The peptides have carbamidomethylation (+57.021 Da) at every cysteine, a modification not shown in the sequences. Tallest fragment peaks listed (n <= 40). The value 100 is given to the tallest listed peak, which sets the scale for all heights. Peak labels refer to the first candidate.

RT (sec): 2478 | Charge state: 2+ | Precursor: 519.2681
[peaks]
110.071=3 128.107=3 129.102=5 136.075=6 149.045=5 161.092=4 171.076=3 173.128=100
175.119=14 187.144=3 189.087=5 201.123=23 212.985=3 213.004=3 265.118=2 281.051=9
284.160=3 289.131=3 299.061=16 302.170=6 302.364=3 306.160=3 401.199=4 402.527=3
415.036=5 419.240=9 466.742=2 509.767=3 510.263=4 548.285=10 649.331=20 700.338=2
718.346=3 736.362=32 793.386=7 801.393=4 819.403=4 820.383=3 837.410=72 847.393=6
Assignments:
175.119: y1
306.160: y2
419.240: y3
548.285: y4
649.331: y5
736.362: y6
837.410: y7
201.123: b2
302.170: b3
289.131: y2-NH3
718.346: y6-H2O
819.403: y7-H2O
820.383: y7-NH3
466.742: y8-H2O²⁺
284.160: b3-H2O
173.128: a2
510.263: parent-H2O²⁺
161.092: TS-CO internal
171.076: TS-H2O internal
189.087: TS internal
Suggested sequence: SLTSTEIMR (confidence 99%)
Molecular formula: C42H76N12O16S
Monoisotopic mass: 1036.5223 Da
Precursor mass error: -0.6 ppm
From protein: Double zinc ribbon and ankyrin repeat-containing protein 1 (Dzank1, Q8C008)
Residues: 212-220
Species: Mus musculus

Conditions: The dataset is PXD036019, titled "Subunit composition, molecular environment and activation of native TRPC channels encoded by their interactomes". Organisms in this study: Mus musculus and Rattus norvegicus. The protease here was trypsin.